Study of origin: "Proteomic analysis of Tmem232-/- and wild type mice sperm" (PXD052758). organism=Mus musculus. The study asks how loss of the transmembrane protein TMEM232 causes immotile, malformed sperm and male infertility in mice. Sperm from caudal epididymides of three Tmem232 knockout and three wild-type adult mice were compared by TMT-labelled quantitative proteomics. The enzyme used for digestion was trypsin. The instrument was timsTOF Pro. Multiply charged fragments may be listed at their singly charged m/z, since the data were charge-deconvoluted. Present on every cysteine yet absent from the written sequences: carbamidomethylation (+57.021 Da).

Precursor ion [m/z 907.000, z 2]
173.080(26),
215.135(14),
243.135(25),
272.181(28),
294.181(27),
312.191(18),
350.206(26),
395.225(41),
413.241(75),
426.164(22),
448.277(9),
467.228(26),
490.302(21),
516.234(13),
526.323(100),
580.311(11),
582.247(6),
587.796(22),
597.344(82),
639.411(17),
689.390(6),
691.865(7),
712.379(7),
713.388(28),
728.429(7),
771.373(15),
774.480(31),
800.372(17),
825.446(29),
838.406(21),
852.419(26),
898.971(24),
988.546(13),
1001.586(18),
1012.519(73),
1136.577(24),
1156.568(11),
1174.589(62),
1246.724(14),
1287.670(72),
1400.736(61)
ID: TPTLILYGELDHTLAR [0.90]
Molecular formula: C82H133N21O25
Bond coverage: 6 of 15
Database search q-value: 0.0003
Taxon: Mus musculus
Order not shown by the fragments: T1-L4, Y7-E9, H12-R16
Peak annotations: 243.135 is EL internal, 294.181 is PTL-H2O internal, 312.191 is PTL internal, 395.225 is b(4)-H2O, 413.241 is b(4), 467.228 is LDHT internal, 526.323 is b(5), 580.311 is y(5)-NH3, 587.796 is y(10)++, 597.344 is y(5), 639.411 is b(6), 691.865 is y(12)-H2O++, 712.379 is y(6), 825.446 is y(7), 988.546 is b(9), 1156.568 is y(10)-H2O, 1174.589 is y(10), 1287.670 is y(11), 1400.736 is y(12)